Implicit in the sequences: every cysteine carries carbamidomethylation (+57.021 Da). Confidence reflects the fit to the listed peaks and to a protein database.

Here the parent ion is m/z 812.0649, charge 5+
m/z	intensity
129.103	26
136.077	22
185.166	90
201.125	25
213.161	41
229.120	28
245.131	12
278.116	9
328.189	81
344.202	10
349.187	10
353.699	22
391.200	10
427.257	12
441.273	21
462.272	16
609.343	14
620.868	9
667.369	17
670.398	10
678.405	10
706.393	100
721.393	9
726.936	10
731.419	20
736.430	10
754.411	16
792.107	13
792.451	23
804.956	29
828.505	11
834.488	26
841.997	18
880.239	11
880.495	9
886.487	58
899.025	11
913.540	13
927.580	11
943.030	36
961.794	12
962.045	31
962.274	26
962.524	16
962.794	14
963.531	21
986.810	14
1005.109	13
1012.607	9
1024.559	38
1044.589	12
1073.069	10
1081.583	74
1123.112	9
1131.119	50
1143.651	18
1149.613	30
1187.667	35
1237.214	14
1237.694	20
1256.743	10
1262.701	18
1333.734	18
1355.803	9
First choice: IVDLVSELKKDVLMVLVNYIYFKALWEKPFISSR [almost certain, 99%]
Elemental formula: C194H307N43O49S; Precursor mass error: +7.6 ppm; Bonds covered: 23 of 33; From protein: Kallistatin (SERPINA4, P29622); Residues: 194-227; Organism: Homo sapiens; Precursor neutral mass: 4055.288 Da; Residues whose order the peaks leave open: I1-V2, V5-D11, M14-V15, S32-R34
Matched peaks:
706.393 → y6+
185.166 → a2+
328.189 → b3+
1081.583 → y17++
886.487 → y14++
1131.119 → y18++
213.161 → b2+
1024.559 → y16++
943.030 → y15++
1187.667 → y19++
1149.613 → y9+
804.956 → y13++
229.120 → internal DL
834.488 → y7+
201.125 → internal IS
353.699 → y6++
136.077 → immonium Y
441.273 → b4+
963.531 → y8+
731.419 → y12++
841.997 → b15++
1262.701 → y10+
1333.734 → y11+
667.369 → y11++
462.272 → y4+
754.411 → y18+++
609.343 → y5+
792.107 → y19+++
1005.109 → b18++
427.257 → internal VDLV
245.131 → internal LM
344.202 → internal VLM
670.398 → b12++
1073.069 → y17-NH3++
726.936 → b13++
391.200 → internal NYI
349.187 → y3+
721.393 → y17+++
278.116 → internal NY
620.868 → b11++

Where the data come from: The sample material stems from Homo sapiens. The proteins were cleaved with trypsin. Tandem mass spectra were obtained by HCD.